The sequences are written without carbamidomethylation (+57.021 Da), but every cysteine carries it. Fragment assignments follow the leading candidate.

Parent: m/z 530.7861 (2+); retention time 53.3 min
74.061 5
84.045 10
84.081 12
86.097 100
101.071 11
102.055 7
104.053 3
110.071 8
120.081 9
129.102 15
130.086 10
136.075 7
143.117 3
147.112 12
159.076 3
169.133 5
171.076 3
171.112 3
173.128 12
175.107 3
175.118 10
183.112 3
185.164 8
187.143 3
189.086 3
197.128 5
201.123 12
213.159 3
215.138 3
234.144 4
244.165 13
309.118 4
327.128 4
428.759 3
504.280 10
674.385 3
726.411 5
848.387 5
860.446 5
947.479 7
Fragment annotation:
84.045,imm. E-H2O
84.081,imm. K-NH3
86.097,imm. L/I
102.055,imm. E
129.102,y1-H2O
130.086,y1-NH3
136.075,imm. Y
143.117,internal-GL-CO
147.112,y1
171.112,internal-GL
173.128,a2
183.112,b2-H2O
201.123,b2
244.165,y2
504.280,y4
674.385,y6
860.446,y8
947.479,y9
Candidates, best first:
* ISGEGLPYPK (firm, 99%)
Chemical formula: C49H77N11O15
Monoisotopic mass: 1059.5601 Da
Mass error: -2.3 ppm
Intensity explained: 69%
Backbone bonds with an ion: 6 of 9
Species: Sparus aurata
Observed mass: 1059.558 Da
Order not shown by the fragments: G3-E4, G5-L6, P7-Y8

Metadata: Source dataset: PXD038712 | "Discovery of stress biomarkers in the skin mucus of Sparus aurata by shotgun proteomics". The origin of the sample is Sparus aurata. Sample details: material: skin mucus; treatment: hypoxia. The peptides result from digestion with trypsin. Acquisition instrument: Q Exactive.